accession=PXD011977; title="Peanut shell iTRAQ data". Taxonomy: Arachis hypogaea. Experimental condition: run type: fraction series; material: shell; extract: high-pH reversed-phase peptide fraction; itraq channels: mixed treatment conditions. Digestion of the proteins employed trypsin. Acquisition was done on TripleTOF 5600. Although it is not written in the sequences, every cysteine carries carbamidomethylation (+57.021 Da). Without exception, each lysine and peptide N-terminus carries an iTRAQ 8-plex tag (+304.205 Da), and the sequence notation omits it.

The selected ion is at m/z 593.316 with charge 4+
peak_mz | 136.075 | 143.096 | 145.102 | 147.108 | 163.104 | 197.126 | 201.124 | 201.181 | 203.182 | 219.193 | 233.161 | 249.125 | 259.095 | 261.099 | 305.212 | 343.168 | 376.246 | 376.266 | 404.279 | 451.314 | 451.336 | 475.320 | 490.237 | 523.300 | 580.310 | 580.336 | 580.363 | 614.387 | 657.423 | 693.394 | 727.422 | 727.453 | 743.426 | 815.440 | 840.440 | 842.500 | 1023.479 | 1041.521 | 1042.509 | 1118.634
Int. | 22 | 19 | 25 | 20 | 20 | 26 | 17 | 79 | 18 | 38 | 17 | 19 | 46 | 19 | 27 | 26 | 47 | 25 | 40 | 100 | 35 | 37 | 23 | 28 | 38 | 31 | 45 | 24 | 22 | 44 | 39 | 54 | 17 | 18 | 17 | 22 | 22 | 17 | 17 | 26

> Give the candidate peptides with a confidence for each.
AM[+15.9949]GIM[+15.9949]NSFINDIFEK
ID confidence: almost certain

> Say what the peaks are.
451.314 is y1; 376.246 is b1; 580.363 is y2; 693.394 is b4; 727.422 is y3; 580.310 is b3; 305.212 is cleaved tag; 1023.479 is b7-H2O; 1041.521 is b7; 840.440 is b5